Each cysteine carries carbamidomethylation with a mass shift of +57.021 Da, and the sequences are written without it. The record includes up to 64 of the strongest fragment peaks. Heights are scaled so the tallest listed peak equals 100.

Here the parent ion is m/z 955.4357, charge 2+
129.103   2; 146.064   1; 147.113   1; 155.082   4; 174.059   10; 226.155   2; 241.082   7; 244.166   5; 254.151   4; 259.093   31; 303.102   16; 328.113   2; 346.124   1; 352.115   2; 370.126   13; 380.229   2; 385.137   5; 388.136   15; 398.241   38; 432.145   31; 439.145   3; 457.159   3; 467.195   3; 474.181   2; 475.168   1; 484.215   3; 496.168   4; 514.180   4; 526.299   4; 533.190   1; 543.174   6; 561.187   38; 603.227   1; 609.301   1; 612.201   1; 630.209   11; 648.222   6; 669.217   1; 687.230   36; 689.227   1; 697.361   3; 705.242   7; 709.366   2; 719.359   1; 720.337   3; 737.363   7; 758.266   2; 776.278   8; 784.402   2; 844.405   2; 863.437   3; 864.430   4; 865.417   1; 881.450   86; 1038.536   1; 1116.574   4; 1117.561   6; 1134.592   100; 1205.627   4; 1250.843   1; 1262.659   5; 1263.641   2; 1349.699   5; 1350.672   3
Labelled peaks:
147.113 y1 +K
244.166 y2 +P
398.241 y4 +PG
526.299 y6 +GA
697.361 y8 +GN
784.402 y9 +S
881.450 y10 +P
1134.592 y13 +PGV
1205.627 y14 +A
1262.659 y15 +G
174.059 b1 +[+42.0106]-M
303.102 b2 +E
432.145 b3 +E
561.187 b4 +E
648.222 b5 +S
705.242 b6 +G
776.278 b7 +A
129.103 y1-H2O
226.155 y2-H2O
380.229 y4-H2O
863.437 y10-H2O
864.430 y10-NH3
1116.574 y13-H2O
1117.561 y13-NH3
543.174 b4-H2O
630.209 b5-H2O
687.230 b6-H2O
758.266 b7-H2O
146.064 a1
533.190 a4
155.082 int PG
241.082 int EE-H2O
254.151 int PGV
259.093 int EE
328.113 int EES-H2O
346.124 int EES
370.126 int EEE-H2O
388.136 int EEE
475.168 int EEES
484.215 int PSGNGA
Best candidate: [+42.0106]-MEEESGAPGVPSGNGAPGPK 99%
Formula: C79H124N22O31S
Calculated monoisotopic mass: 1908.8524 Da
Precursor mass error: +2.3 ppm
Intensity explained: 90%
Backbone bonds with an ion: 14 of 19
Protein match: Heterogeneous nuclear ribonucleoprotein M (HNRNPM, P52272)
Residues: 18-37
Organism: Homo sapiens
Observed mass: 1908.857 Da
Residues the ladder does not order: P8-V10, G13-N14, G15-A16, P17-G18

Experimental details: Source species: Homo sapiens. Recorded for this sample: strain: HEK293T; material: cells; method: Q Exactive, data-dependent MS/MS. Protease used: trypsin. Fragmentation by HCD.